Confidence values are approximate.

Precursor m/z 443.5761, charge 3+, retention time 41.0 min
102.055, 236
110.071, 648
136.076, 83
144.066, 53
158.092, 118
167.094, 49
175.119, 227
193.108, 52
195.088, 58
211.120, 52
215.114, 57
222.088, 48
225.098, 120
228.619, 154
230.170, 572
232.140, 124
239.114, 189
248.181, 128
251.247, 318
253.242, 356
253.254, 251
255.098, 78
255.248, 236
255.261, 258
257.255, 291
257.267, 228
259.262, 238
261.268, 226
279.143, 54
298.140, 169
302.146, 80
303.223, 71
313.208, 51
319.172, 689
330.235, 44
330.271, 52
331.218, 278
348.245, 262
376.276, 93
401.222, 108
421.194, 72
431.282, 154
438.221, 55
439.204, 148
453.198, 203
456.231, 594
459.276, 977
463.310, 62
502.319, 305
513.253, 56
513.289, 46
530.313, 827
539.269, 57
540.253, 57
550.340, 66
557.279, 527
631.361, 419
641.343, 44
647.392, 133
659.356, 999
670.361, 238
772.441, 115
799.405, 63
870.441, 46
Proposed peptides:
1. [+229.1629]-TQAELTHSGR (prob. 0.99)
Modified residues: a TMT 6/10/11-plex tag on the N-terminus
Theoretical neutral mass: 1327.7047 Da
Mass error: +1.3 ppm
Matched intensity: 68%
Precursor neutral mass: 1327.706 Da
Marked peaks:
- b4, 659.36
- b2, 459.28
- b3, 530.31
- y3, 319.17
- immonium H, 110.07
- y4, 456.23
- cleaved tag, 230.17
- y5, 557.28
- a4, 631.36
- a3, 502.32
- b1, 331.22
- y6, 670.36
- immonium E, 102.06
- y1, 175.12
- int TH, 239.11
- a2, 431.28
- y4++, 228.62
- y4-NH3, 439.20
- y2, 232.14
- int HS, 225.10
- y1-NH3, 158.09
- b5, 772.44
- y3-NH3, 302.15
- a1, 303.22
- y7, 799.41
- y5-H2O, 539.27
- y2-NH3, 215.11
- y5-NH3, 540.25
- y4-H2O, 438.22
- y5++, 279.14
- int TH-CO, 211.12
- y8, 870.44
- b3-NH3, 513.29
- b4-H2O, 641.34

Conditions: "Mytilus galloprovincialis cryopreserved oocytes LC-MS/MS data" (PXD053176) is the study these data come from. This sample is of Mytilus galloprovincialis origin. Sample conditions: material: oocytes; multiplexed conditions: seawater control, DMSO 1.5 M, ethylene glycol 1.5 M, each cryoprotectant with flash freezing or monitored slow freezing; fraction: 4. The protease here was trypsin. Data acquired on LTQ Orbitrap Elite.